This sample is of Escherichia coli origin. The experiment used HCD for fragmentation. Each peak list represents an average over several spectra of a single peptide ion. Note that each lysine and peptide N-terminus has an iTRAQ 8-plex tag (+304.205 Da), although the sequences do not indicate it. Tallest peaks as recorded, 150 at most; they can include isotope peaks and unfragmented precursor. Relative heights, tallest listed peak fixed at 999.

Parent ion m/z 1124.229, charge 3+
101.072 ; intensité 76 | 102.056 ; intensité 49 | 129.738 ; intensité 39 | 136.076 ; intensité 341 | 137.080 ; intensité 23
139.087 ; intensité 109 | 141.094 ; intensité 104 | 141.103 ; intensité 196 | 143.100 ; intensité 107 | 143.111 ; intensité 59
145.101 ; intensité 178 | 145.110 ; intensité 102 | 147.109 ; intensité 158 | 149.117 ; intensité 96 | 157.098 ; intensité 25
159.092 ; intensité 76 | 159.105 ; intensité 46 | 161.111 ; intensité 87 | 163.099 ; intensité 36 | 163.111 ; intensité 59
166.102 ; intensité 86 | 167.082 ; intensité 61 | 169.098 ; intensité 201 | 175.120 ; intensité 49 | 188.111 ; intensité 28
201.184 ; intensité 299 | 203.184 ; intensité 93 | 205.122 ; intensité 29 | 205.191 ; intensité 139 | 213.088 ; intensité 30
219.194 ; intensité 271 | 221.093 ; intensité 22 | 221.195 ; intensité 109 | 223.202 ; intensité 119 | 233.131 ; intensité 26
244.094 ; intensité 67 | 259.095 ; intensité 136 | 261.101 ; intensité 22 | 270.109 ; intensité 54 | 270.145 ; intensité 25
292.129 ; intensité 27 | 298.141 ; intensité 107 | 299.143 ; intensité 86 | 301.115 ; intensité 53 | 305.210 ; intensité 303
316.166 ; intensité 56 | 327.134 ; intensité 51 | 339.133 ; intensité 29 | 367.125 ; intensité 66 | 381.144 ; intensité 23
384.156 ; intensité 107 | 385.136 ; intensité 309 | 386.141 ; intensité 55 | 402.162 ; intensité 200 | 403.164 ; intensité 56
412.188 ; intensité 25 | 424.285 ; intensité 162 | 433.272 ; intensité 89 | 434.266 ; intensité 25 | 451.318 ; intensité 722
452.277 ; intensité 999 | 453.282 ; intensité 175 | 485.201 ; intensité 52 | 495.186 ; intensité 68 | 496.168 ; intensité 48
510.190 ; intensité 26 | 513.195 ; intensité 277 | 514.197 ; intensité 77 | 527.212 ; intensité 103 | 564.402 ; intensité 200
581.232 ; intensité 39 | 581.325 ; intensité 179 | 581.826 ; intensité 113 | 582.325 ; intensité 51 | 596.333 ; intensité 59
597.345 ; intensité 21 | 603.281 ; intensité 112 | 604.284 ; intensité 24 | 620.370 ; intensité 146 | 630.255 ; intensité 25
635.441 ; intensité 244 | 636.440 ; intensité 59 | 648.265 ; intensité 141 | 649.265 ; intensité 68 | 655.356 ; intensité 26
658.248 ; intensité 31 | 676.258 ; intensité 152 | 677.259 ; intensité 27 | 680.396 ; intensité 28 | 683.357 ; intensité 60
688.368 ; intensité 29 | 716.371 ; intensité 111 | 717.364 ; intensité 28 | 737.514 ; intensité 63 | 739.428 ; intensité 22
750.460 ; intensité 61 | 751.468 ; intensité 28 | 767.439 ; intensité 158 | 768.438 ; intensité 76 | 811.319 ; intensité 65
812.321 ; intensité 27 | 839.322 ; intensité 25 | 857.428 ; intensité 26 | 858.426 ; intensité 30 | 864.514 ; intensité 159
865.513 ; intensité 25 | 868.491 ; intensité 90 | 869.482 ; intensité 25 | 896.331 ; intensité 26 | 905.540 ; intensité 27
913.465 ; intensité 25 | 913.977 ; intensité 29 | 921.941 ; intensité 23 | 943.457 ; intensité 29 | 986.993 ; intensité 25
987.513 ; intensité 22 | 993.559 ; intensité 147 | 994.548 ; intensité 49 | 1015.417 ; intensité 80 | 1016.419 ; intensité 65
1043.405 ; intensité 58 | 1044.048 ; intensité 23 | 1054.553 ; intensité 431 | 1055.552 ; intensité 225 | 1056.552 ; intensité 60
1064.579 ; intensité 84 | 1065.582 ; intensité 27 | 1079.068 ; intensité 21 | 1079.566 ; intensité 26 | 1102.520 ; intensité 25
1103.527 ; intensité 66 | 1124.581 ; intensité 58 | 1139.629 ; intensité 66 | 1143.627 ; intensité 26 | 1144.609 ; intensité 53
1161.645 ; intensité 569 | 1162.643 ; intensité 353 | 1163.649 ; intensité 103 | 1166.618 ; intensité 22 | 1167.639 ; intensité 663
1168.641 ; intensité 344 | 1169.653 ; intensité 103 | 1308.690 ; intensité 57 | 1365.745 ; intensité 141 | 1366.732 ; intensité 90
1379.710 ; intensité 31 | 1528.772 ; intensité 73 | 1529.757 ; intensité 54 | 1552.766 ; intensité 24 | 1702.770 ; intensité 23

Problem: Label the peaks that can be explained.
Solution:
ion	m/z
y1 +K	451.318
y2 +L	564.402
y3 +A	635.441
y4 +D	750.460
y5 +N	864.514
y6 +E	993.559
y7 +A	1064.579
y8 +P	1161.645
y8++	581.325
y9 +F	1308.690
y10 +G	1365.745
y10++	683.357
y11 +Y	1528.772
y17++	1102.520
b1 +F	452.277
b3 +PA	620.370
b4 +F	767.439
b5 +T	868.491
b7 +GE	1054.553
b8 +L	1167.639
b10 +PN[Deamidated]	1379.710
y8-H2O	1143.627
y8-NH3	1144.609
a1	424.285
a8	1139.629
PA-CO internal	141.103
PA internal	169.098
PN[Deamidated] internal	213.088
YG internal	221.093
DQ internal	244.094
PN[Deamidated]G internal	270.109
QY internal	292.129
PAE internal	298.141
YY-CO internal	299.143
GDQ internal	301.115
PAF internal	316.166
YY internal	327.134
YYG internal	384.156
PN[Deamidated]GD internal	385.136
PAEN internal	412.188
PN[Deamidated]GDQ internal	513.195
PAEND internal	527.212
PAFTGE internal	603.281
PN[Deamidated]GDQY internal	676.258
imm(Q)	101.072
imm(E)	102.056
imm(Y)	136.076
cleaved tag	305.210
imm(Y) iso1	137.080
PN[Deamidated]GD internal iso1	386.141
b1 iso1	453.282
PN[Deamidated]GDQ internal iso1	514.197
y8++ iso1	581.826
y8++ iso2	582.325
PAFTGE internal iso1	604.284
y3 iso1	636.440
PN[Deamidated]GDQY internal iso1	677.259
y4 iso1	751.468
b4 iso1	768.438
y5 iso1	865.513
b5 iso1	869.482
y6 iso1	994.548
b7 iso1	1055.552
b7 iso2	1056.552
y7 iso1	1065.582
y8 iso1	1162.643
y8 iso2	1163.649
b8 iso1	1168.641
b8 iso2	1169.653
y10 iso1	1366.732
y11 iso1	1529.757

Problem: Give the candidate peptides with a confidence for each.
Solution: FPAFTGELPN[Deamidated]GDQYYGFPAENDALK
P(correct): 99%
Runners-up: none

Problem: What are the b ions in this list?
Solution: b1, b3, b4, b5, b7, b8 and b10.

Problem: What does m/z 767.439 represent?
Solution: m/z 767.439: b4, the first 4 residues (FPAF), charge 1+.

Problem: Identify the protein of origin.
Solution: N-methyl-L-tryptophan oxidase (solA, P40874), residues 235 to 259.